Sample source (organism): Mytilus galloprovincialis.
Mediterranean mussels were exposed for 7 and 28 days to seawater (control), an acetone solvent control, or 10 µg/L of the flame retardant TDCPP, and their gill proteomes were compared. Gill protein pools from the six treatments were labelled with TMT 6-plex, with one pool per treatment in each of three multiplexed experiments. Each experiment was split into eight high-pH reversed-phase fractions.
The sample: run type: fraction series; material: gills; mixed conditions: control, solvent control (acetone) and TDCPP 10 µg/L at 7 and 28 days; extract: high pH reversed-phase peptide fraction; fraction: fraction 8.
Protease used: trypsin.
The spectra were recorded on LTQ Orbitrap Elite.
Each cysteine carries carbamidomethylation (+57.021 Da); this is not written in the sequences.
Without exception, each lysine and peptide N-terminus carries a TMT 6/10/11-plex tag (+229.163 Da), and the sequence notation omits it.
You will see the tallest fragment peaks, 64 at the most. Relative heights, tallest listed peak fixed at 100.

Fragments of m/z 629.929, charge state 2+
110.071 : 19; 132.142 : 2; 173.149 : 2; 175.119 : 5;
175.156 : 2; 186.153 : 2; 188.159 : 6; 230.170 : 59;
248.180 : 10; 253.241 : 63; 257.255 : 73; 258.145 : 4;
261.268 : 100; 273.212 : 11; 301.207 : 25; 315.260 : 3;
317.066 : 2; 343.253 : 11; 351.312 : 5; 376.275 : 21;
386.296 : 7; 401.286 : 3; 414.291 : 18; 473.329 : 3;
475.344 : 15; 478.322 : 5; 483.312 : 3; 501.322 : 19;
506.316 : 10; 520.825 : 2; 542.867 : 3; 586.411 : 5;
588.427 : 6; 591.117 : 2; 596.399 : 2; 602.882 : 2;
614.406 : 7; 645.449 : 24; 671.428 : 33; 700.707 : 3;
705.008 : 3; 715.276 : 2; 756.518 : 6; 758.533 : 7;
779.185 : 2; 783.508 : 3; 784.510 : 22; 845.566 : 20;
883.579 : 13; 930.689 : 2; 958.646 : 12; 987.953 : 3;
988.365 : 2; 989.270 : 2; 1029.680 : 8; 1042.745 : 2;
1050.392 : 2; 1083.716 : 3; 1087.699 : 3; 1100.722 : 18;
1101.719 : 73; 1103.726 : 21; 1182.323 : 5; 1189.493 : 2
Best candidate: ALSLGLVK (0.99)
Monoisotopic mass: 1257.8426 Da
Explained intensity: 41%
Bonds covered: 7 of 7
Order not shown by the fragments: none
What each peak is: 376.28 (y1+) | 475.34 (y2+) | 588.43 (y3+) | 645.45 (y4+) | 758.53 (y5+) | 845.57 (y6+) | 958.65 (y7+) | 301.21 (b1+) | 414.29 (b2+) | 501.32 (b3+) | 614.41 (b4+) | 671.43 (b5+) | 784.51 (b6+) | 883.58 (b7+) | 483.31 (b3-H2O+) | 596.40 (b4-H2O+) | 273.21 (a1+) | 386.30 (a2+) | 473.33 (a3+) | 586.41 (a4+) | 756.52 (a6+) | 258.15 (int SLG) | 230.17 (cleaved tag)